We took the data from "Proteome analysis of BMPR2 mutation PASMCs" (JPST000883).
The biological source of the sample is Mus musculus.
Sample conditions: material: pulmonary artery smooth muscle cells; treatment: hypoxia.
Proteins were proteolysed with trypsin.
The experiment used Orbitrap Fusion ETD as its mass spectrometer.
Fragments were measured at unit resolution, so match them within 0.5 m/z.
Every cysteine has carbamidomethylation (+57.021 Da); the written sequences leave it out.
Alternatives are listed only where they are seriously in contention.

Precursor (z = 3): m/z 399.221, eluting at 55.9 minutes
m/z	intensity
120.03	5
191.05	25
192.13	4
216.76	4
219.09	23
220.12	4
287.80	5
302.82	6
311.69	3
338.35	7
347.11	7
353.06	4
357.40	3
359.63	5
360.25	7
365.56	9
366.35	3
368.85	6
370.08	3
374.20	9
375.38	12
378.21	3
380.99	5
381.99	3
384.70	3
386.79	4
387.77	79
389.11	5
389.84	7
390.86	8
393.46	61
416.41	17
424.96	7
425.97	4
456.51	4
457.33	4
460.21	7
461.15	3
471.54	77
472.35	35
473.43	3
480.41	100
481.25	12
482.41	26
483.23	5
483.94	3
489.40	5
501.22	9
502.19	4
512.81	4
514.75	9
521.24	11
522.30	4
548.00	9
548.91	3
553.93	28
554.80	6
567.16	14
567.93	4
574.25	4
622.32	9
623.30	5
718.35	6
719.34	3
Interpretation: AFQINTFNLK, 98%
PTMs: none | Monoisotopic mass: 1194.6397 Da | Explained intensity: 41% | Bonds covered: 6 of 9 | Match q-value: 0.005 | Protein match: Lysosome-associated membrane glycoprotein 2 (Lamp2, P17047) | Species: Mus musculus | Order not fixed by the main ion series: A1-F2, N8-K10
Annotated peaks:
120.03	5	imm. F
191.05	25	a2
192.13	4	unknown
216.76	4	unknown
219.09	23	b2
220.12	4	unknown
287.80	5	unknown
302.82	6	unknown
311.69	3	y5++
338.35	7	unknown
347.11	7	b3
353.06	4	unknown
357.40	3	unknown
359.63	5	unknown
360.25	7	unknown
365.56	9	unknown
366.35	3	unknown
368.85	6	unknown
370.08	3	unknown
374.20	9	y3
375.38	12	unknown
378.21	3	unknown
380.99	5	unknown
381.99	3	unknown
384.70	3	unknown
386.79	4	unknown
387.77	79	unknown
389.11	5	unknown
389.84	7	unknown
390.86	8	unknown
393.46	61	p-H2O+++
416.41	17	y7-H2O++
424.96	7	unknown
425.97	4	unknown
456.51	4	unknown
457.33	4	unknown
460.21	7	b4
461.15	3	unknown
471.54	77	unknown
472.35	35	unknown
473.43	3	unknown
480.41	100	y8-H2O++
481.25	12	unknown
482.41	26	unknown
483.23	5	unknown
483.94	3	unknown
489.40	5	unknown
501.22	9	unknown
502.19	4	unknown
512.81	4	unknown
514.75	9	unknown
521.24	11	y4
522.30	4	y4 isotope
548.00	9	unknown
548.91	3	unknown
553.93	28	y9-H2O++
554.80	6	unknown
567.16	14	unknown
567.93	4	unknown
574.25	4	b5
622.32	9	y5
623.30	5	y5 isotope
718.35	6	unknown
719.34	3	unknown